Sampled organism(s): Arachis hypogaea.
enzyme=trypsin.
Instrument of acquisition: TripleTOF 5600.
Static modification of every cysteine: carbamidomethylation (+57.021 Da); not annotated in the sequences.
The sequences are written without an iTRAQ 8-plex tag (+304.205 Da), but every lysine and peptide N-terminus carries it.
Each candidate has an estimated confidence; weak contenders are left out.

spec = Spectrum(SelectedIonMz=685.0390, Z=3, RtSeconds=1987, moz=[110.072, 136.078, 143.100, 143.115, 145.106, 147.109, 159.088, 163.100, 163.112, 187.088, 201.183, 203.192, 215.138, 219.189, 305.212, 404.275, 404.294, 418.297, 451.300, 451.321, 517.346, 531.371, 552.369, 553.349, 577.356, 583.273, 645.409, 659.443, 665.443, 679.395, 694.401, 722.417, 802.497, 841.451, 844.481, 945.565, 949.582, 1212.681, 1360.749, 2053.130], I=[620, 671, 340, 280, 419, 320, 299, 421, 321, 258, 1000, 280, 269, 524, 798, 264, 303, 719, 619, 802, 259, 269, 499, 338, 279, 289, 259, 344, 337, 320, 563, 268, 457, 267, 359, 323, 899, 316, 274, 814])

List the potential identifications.
- ILQVADMHFADGK: 0.99

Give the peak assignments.
y1: 451.321
y4: 694.401
b1: 418.297
b2: 531.371
b3: 659.443
b8: 1212.681
precursor: 2053.130
immonium H: 110.072
cleaved tag: 305.212

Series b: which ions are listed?
b1, b2, b3 and b8.

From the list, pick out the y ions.
y1 and y4.

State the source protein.
Calcineurin-like phosphoesterase domain-containing protein (Ahy_B06g081635, A0A444YLN6), residues 39 to 51.

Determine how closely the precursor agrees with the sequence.
Compared with the calculated m/z (685.0502), the error amounts to -16.3 ppm.